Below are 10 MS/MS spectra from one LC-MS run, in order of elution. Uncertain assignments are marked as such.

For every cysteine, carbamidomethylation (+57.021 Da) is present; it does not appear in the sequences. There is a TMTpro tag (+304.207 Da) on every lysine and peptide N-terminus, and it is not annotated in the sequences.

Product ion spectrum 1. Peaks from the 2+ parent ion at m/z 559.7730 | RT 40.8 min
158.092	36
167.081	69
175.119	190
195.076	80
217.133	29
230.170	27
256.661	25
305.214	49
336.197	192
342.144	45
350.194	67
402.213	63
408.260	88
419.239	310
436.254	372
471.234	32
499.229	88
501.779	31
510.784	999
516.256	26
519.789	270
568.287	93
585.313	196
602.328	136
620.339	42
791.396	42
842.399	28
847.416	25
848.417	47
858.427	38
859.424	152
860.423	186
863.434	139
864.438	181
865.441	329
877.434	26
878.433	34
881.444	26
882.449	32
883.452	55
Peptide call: not identified

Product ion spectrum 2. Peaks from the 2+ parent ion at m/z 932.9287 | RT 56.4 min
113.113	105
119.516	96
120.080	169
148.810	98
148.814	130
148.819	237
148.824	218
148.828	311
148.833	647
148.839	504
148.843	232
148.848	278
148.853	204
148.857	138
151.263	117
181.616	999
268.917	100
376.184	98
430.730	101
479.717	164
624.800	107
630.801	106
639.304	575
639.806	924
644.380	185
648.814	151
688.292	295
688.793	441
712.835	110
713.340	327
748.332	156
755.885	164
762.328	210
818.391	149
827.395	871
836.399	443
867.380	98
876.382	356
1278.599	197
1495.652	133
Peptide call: no confident match

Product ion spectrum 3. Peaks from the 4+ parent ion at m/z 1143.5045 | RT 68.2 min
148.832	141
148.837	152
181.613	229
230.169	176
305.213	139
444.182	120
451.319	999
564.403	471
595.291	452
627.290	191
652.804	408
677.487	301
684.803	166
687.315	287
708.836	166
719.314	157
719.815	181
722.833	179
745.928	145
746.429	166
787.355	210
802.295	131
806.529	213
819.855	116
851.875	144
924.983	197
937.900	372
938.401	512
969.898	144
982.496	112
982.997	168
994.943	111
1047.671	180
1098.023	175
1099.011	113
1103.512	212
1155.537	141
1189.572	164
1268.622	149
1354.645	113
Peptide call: no confident match

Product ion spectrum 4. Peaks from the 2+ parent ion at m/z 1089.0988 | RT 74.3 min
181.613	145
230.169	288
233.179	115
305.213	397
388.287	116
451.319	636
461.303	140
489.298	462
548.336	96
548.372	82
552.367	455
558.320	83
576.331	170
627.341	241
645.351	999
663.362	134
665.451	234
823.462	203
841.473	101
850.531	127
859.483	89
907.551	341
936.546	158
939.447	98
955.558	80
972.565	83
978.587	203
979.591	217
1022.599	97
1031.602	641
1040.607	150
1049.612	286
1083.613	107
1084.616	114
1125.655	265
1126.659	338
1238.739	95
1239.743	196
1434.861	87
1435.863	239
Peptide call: none found

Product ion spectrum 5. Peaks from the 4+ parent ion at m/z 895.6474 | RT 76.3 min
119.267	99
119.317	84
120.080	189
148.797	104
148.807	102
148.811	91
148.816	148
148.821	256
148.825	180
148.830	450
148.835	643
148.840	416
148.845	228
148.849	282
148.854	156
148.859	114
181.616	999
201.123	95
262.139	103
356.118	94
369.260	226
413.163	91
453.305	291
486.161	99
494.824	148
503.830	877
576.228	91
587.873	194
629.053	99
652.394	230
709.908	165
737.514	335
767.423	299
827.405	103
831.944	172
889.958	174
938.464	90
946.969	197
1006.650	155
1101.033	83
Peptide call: unknown

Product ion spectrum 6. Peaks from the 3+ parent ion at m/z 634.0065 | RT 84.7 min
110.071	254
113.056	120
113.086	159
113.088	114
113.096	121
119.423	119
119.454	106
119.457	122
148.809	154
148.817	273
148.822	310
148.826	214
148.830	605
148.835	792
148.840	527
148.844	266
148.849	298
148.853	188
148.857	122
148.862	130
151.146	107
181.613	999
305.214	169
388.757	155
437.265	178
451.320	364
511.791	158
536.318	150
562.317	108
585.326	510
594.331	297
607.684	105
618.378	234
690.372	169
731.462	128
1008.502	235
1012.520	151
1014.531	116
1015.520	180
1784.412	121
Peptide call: none found

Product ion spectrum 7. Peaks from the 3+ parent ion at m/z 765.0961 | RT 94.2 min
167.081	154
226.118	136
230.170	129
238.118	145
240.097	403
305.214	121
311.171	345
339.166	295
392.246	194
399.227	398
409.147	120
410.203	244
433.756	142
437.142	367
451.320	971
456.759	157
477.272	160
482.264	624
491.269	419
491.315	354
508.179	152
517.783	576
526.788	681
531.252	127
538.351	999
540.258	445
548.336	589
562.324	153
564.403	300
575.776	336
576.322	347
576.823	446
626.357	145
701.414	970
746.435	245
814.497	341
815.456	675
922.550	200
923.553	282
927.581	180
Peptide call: no peptide assigned

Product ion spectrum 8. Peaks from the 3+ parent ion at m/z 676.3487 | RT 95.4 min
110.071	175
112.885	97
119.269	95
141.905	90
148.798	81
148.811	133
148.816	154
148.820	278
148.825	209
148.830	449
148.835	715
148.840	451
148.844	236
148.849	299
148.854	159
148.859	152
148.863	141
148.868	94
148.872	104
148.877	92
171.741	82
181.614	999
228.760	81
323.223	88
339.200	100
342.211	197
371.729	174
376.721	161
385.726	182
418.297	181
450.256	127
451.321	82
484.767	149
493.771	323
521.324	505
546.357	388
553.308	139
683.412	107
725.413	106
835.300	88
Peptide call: unknown

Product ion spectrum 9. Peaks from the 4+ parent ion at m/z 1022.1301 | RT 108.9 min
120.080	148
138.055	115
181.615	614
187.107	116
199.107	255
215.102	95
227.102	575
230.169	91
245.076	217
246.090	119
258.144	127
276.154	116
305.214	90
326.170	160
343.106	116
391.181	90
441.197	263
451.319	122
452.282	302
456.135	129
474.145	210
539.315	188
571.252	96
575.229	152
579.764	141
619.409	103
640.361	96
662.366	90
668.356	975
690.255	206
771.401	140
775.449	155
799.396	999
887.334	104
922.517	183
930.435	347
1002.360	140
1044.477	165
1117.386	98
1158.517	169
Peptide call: not identified

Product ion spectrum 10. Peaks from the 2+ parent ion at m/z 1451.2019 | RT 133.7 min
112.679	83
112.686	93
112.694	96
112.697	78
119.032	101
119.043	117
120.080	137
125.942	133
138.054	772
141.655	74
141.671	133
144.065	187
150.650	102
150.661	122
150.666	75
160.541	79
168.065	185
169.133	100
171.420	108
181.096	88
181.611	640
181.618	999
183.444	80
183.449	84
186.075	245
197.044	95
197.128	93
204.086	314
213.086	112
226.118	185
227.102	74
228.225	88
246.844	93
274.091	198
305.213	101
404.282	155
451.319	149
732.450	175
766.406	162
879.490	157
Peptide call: no peptide assigned

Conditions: The sample comes from Homo sapiens. The study asks how inhibition of Aurora kinase B with barasertib changes protein phosphorylation in wild-type and Cdh1 mutant RPE1 cells. Conditions were multiplexed with TMT16 labelling, and phosphopeptides were enriched and analysed; both runs hold the pooled labelled mix. The sample: strain: RPE1; material: cells; tmt mix: wild type and Cdh1 mutant, barasertib and untreated. Protease used: trypsin. The mass spectrometer used was Orbitrap Eclipse, with HCD as the fragmentation method.